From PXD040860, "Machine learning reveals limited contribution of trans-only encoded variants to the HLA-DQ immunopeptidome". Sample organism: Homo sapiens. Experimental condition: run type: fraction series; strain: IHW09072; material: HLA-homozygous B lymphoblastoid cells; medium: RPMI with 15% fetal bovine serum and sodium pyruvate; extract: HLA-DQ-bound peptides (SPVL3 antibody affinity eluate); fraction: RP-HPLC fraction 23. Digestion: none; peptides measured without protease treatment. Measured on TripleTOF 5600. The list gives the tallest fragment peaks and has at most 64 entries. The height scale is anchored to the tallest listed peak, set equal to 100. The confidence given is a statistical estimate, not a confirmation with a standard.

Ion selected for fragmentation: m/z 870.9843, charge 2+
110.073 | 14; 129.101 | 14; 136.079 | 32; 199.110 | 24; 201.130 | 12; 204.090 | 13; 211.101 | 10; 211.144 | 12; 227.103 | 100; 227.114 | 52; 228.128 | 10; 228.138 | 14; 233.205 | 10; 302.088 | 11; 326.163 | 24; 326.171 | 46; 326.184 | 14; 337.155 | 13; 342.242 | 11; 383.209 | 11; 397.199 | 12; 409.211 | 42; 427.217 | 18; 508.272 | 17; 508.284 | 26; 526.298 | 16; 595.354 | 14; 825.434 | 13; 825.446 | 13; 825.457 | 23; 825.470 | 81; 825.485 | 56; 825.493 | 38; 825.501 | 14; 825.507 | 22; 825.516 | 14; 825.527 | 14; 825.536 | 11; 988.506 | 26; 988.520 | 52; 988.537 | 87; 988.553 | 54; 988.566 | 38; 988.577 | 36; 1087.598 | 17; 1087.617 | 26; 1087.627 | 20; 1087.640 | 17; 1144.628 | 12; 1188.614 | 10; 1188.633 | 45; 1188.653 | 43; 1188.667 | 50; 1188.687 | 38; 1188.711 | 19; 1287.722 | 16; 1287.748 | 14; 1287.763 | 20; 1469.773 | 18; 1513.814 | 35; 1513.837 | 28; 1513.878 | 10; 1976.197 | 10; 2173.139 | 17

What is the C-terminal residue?
Leucine or isoleucine, i.e. L/I.

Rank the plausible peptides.
VQPEVTVYPERTPLL (prob. 99%)

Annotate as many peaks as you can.
y3: 342.242
y7: 825.485
y8: 988.553
y9: 1087.617
y10: 1188.667
y11: 1287.722
y13: 1513.837
b2: 228.138
imm. Y: 136.079